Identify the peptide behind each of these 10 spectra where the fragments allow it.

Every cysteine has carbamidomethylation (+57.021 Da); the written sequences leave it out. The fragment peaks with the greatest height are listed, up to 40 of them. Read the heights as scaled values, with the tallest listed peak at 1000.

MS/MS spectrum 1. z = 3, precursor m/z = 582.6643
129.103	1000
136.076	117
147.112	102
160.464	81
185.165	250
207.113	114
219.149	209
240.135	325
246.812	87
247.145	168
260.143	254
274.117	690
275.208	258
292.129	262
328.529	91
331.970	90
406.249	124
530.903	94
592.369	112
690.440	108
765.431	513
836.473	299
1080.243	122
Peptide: GSFVIVGHLAPYVMKK (probable)
Calculated mass: 1744.9698 Da | Intensity explained: 73% | Bond coverage: 6 of 15 | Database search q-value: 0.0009
Peaks accounted for:
* 129.10 = y1-H2O
* 136.08 = immonium Y
* 147.11 = y1
* 219.15 = internal FV-CO
* 247.15 = internal FV
* 260.14 = internal MK
* 274.12 = b3-H2O
* 275.21 = y2
* 292.13 = b3
* 406.25 = y3
* 765.43 = y6
* 836.47 = y7

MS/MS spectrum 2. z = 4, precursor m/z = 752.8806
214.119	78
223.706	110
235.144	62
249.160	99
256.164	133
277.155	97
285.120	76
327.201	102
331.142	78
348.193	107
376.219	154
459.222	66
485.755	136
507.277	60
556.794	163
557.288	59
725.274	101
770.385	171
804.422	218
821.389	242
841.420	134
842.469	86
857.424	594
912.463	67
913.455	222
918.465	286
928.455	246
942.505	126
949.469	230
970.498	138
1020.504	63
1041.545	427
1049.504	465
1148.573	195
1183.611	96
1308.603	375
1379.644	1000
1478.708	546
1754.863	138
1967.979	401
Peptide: ISAGKDPMGLAAAALYVACVMNGENKTQK (secure)
Calculated mass: 3007.4929 Da | Intensity explained: 81% | Bond coverage: 15 of 28 | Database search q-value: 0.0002
Peaks accounted for:
* 214.12 = internal AAA
* 249.16 = internal LY-CO
* 256.16 = internal LAA
* 277.16 = internal LY
* 327.20 = internal LAAA
* 331.14 = internal VAC
* 348.19 = internal ALY
* 376.22 = y3
* 485.76 = b10(2+)
* 556.79 = b12(2+)
* 804.42 = y7
* 821.39 = y14(2+)
* 857.42 = b9
* 913.46 = y16(2+)
* 918.47 = y8
* 942.51 = a10
* 970.50 = b10
* 1041.55 = b11
* 1049.50 = y9
* 1148.57 = y10
* 1183.61 = b13
* 1308.60 = y11
* 1379.64 = y12
* 1478.71 = y13
* 1754.86 = y15
* 1967.98 = y18

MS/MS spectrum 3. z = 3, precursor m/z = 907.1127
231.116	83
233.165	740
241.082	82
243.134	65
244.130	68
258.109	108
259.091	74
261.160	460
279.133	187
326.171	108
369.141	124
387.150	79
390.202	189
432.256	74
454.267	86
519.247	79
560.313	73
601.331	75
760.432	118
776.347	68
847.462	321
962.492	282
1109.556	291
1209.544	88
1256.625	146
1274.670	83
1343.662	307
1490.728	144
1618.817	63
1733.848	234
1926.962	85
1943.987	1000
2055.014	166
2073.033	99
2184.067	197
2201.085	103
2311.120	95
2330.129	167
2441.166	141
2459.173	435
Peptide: FLEEQEPIDKFSFFDSSLQKER (secure)
Calculated mass: 2718.3177 Da | Intensity explained: 93% | Bond coverage: 16 of 21 | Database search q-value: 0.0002
Peaks accounted for:
* 233.17 = a2
* 241.08 = internal EE-H2O
* 243.13 = internal LE
* 244.13 = internal DK
* 258.11 = internal EQ
* 259.09 = internal EE
* 261.16 = b2
* 326.17 = internal PID
* 369.14 = internal EEQ-H2O
* 387.15 = internal EEQ
* 390.20 = b3
* 432.26 = y3
* 454.27 = internal PIDK
* 519.25 = b4
* 560.31 = y4
* 601.33 = internal PIDKF
* 760.43 = y6
* 776.35 = b6
* 847.46 = y7
* 962.49 = y8
* 1109.56 = y9
* 1256.63 = y10
* 1343.66 = y11
* 1490.73 = y12
* 1618.82 = y13
* 1733.85 = y14
* 1926.96 = y16-NH3
* 1943.99 = y16
* 2055.01 = y17-H2O
* 2073.03 = y17
* 2184.07 = y18-NH3
* 2201.09 = y18
* 2330.13 = y19
* 2441.17 = y20-H2O
* 2459.17 = y20

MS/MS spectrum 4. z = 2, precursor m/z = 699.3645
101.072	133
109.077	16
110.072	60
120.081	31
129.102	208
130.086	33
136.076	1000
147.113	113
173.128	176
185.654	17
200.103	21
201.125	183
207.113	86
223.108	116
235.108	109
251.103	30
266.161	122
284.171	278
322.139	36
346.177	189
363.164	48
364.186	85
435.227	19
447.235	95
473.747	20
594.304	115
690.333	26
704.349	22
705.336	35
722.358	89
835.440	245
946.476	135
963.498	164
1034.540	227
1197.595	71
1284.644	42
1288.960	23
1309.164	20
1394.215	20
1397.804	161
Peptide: LSYAQLQFYHK (secure)
Calculated mass: 1396.7139 Da | Intensity explained: 93% | Bond coverage: 10 of 10 | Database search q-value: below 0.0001
Peaks accounted for:
* 101.07 = immonium Q
* 110.07 = immonium H
* 120.08 = immonium F
* 129.10 = y1-H2O
* 130.09 = y1-NH3
* 136.08 = immonium Y
* 147.11 = y1
* 173.13 = a2
* 200.10 = internal AQ
* 201.13 = b2
* 207.11 = internal YA-CO
* 223.11 = internal SY-CO
* 235.11 = internal YA
* 251.10 = internal SY
* 266.16 = y2-H2O
* 284.17 = y2
* 322.14 = internal SYA
* 346.18 = b3-H2O
* 363.16 = internal YAQ
* 364.19 = b3
* 435.23 = b4
* 447.24 = y3
* 473.75 = y7-NH3(2+)
* 594.30 = y4
* 705.34 = y5-NH3
* 722.36 = y5
* 835.44 = y6
* 946.48 = y7-NH3
* 963.50 = y7
* 1034.54 = y8
* 1197.60 = y9
* 1284.64 = y10

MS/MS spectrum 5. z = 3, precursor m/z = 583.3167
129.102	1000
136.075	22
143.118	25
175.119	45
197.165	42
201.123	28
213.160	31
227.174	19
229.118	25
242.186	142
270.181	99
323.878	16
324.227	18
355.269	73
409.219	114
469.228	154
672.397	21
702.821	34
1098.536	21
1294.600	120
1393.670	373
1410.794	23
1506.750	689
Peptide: IKLVEIDEGARDFSR (probable)
Calculated mass: 1746.9264 Da | Intensity explained: 57% | Bond coverage: 6 of 14 | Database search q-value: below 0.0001
Peaks accounted for:
* 175.12 = y1
* 201.12 = internal VE-CO
* 213.16 = internal LV
* 229.12 = internal VE
* 242.19 = b2
* 355.27 = b3
* 409.22 = y3
* 469.23 = y8(2+)
* 1294.60 = y11
* 1393.67 = y12
* 1506.75 = y13

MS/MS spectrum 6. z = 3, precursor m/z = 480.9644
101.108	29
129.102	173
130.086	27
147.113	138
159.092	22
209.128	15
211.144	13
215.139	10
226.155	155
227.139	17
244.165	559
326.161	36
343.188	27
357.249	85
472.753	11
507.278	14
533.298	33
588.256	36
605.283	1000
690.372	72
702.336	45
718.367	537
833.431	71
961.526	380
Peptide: LELVVTEKIQIR (uncertain)
Peaks accounted for:
* 101.11 = immonium K
* 215.14 = a2

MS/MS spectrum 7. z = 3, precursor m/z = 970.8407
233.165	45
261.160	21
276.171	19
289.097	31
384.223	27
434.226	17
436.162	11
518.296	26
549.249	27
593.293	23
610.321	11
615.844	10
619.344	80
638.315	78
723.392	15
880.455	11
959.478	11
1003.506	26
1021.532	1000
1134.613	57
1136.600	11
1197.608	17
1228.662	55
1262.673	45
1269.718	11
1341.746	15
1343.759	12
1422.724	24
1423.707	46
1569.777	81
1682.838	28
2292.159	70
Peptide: LFKETPENGLVIFCGAIPTGKGFGTEK (probable)
Calculated mass: 2909.4997 Da | Intensity explained: 91% | Bond coverage: 12 of 26 | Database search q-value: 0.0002
Peaks accounted for:
* 233.17 = a2
* 261.16 = b2
* 276.17 = internal FK
* 289.10 = internal CGA
* 384.22 = internal NGLV
* 434.23 = y4
* 436.16 = internal FCGA
* 518.30 = b4
* 610.32 = internal PENGLV
* 619.34 = b5
* 638.32 = y6
* 959.48 = b8
* 1003.51 = y10-H2O
* 1021.53 = y10
* 1134.61 = y11
* 1228.66 = b11
* 1262.67 = y13
* 1341.75 = b12
* 1422.72 = y14
* 1569.78 = y15
* 1682.84 = y16
* 2292.16 = y22

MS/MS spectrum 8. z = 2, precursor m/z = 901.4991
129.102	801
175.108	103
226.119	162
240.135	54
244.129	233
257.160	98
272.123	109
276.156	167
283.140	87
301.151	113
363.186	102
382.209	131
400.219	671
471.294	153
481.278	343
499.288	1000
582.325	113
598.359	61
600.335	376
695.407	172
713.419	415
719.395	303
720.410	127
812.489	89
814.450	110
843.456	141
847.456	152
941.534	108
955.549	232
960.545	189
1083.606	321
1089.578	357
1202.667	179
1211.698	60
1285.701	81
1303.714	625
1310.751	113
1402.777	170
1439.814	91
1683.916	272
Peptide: VGDKVTIEIQKVESTGV (secure)
Calculated mass: 1800.9833 Da | Intensity explained: 90% | Bond coverage: 12 of 16 | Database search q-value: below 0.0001
Peaks accounted for:
* 129.10 = a2
* 175.11 = y2
* 244.13 = a3
* 257.16 = internal QK
* 272.12 = b3
* 276.16 = y3
* 301.15 = internal GDK
* 363.19 = y4
* 382.21 = b4-H2O
* 400.22 = b4
* 471.29 = a5
* 481.28 = b5-H2O
* 499.29 = b5
* 582.33 = b6-H2O
* 600.34 = b6
* 695.41 = b7-H2O
* 713.42 = b7
* 719.40 = y7
* 720.41 = b13(2+)
* 814.45 = b15(2+)
* 843.46 = y16-NH3(2+)
* 847.46 = y8
* 955.55 = b9
* 960.55 = y9
* 1083.61 = b10
* 1089.58 = y10
* 1202.67 = y11
* 1211.70 = b11
* 1285.70 = y12-H2O
* 1303.71 = y12
* 1402.78 = y13
* 1439.81 = b13

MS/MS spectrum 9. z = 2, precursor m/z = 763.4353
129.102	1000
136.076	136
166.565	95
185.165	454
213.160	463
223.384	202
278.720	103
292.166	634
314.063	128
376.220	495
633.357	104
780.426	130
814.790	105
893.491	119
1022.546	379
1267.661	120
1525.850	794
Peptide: VLYKEIFEKTQK (probable)
Calculated mass: 1524.8552 Da | Intensity explained: 75% | Bond coverage: 6 of 11 | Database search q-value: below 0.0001
Peaks accounted for:
* 129.10 = y1-H2O
* 136.08 = immonium Y
* 185.17 = a2
* 213.16 = b2
* 376.22 = b3
* 633.36 = b5
* 780.43 = y6
* 893.49 = b7
* 1022.55 = b8
* 1525.85 = p

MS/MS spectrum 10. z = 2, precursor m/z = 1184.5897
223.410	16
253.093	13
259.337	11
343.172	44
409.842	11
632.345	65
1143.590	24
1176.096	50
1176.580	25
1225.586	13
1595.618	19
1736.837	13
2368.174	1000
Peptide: RADISSVLVSDEVYSDANKGSR (uncertain)
Peaks accounted for:
* 343.17 = b3
* 632.35 = y6
* 1143.59 = b11
* 1176.10 = p-NH3(2+)
* 1225.59 = y11
* 1736.84 = b16
* 2368.17 = p

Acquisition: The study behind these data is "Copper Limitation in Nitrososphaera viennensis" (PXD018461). Species of origin: Nitrososphaera viennensis EN76. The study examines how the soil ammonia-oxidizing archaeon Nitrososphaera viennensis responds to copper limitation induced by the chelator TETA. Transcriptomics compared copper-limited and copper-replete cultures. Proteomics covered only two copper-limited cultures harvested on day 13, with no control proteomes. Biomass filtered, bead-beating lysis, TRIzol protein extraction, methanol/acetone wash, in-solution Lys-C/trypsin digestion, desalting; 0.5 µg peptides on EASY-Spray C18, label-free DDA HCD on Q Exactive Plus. Protein digestion was performed with trypsin. What were the spectra measured on? Q Exactive Plus. Note that fragments of known charge are reported as if singly charged.